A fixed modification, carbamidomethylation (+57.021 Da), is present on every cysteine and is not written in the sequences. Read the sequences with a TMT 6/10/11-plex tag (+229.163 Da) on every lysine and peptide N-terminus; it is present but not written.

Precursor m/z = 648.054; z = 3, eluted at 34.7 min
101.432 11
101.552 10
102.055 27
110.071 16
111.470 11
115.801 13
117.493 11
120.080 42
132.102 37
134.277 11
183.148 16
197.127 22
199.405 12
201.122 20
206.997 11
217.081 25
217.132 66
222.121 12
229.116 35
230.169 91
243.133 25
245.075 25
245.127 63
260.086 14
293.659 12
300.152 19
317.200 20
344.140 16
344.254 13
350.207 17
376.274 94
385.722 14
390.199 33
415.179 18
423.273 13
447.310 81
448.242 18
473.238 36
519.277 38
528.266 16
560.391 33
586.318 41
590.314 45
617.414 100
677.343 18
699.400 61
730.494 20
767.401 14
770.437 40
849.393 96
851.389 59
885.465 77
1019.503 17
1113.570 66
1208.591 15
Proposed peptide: CPVLADLDVIGIAK [confident, 99%]
Elemental formula: C82[13C]8H154N18[15N]2O24S
Calculated monoisotopic mass: 1941.1375 Da
Fragment annotation:
230.169 intact tag
300.152 LAD internal
344.140 DLD internal
376.274 y1
390.199 b1
415.179 ADLD internal
447.310 y2
560.391 y3
586.318 b3
617.414 y4
699.400 b4
730.494 y5
770.437 b5
885.465 b6
1113.570 b8
Probably mixed in: SMAASGDLGSTPFLDEL/3 at m/z 647.32, with y1 132.102, b2 448.242, b3 519.277, b4 590.314, b5 677.343, b7 849.393

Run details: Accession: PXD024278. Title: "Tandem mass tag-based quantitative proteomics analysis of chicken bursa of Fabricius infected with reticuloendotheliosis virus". The sample under study is from Gallus gallus. Sample details: strain: specific-pathogen-free chicken; material: bursa of Fabricius; fraction: 5. Digestion: trypsin. Mass spectrometer Q Exactive Plus, fragmentation HCD.